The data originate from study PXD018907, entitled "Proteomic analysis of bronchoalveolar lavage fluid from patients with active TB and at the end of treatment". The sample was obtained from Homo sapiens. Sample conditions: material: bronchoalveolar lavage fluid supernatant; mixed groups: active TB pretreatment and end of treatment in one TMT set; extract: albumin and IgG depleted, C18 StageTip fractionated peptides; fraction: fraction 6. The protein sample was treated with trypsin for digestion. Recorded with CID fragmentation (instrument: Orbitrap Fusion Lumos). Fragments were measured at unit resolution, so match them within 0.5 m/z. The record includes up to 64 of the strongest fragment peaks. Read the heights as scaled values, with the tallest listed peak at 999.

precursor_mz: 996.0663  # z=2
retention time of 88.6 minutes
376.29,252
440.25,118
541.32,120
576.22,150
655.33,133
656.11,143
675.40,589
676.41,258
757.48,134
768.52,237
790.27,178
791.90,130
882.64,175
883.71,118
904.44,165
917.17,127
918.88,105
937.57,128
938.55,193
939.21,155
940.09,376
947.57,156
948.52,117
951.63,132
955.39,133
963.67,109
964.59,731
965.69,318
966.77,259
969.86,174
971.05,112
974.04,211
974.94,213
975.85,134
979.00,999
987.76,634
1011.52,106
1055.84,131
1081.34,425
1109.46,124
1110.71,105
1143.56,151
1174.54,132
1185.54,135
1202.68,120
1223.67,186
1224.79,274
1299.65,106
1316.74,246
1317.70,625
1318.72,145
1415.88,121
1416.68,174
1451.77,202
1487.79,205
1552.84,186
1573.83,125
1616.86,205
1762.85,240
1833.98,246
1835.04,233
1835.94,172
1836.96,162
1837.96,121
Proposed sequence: [TMT6plex]-PLTNLNTAFDVAEK[TMT6plex]
ID confidence: 99%
Theoretical neutral mass: 1990.1141 Da
Intensity explained: 21%
Cleavages seen: 9 of 13
Interpreted peaks: y1 at 376.29 | b2 at 440.25 | b3 at 541.32 | y3 at 576.22 | b4 at 655.33 | y4 at 675.40 | y4 M+1 at 676.41 | b5 at 768.52 | b6 at 882.64 | b6 M+1 at 883.71 | y6 at 937.57 | y9 at 1223.67 | b10-NH3 at 1299.65 | b10 at 1316.74 | b11 at 1415.88